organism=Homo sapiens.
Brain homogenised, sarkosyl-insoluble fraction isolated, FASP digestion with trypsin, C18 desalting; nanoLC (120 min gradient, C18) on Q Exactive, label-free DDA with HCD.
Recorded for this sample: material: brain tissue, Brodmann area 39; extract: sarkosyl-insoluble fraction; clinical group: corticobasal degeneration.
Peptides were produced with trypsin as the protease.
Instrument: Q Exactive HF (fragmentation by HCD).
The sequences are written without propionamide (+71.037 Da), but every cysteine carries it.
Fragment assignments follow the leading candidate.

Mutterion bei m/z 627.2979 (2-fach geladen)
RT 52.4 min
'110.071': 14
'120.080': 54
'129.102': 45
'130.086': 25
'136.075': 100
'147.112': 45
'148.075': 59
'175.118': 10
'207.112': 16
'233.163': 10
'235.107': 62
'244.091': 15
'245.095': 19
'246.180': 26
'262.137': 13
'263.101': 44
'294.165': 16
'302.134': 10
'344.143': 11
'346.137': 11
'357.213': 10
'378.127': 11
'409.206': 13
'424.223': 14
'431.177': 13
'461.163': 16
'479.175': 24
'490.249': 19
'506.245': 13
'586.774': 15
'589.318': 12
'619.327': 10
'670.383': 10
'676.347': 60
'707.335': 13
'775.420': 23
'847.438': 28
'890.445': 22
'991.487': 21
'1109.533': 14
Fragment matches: {"147.112": "y1", "775.420": "y6", "890.445": "y7", "479.175": "b4", "129.102": "y1-H2O", "130.086": "y1-NH3", "346.137": "b3-H2O", "461.163": "b4-H2O", "120.080": "imm(F)"}
Sequences that fit:
* FTDDPCFLPK | toss-up
* FDTDPCFLPK | long shot
These differ by one swap of neighbours.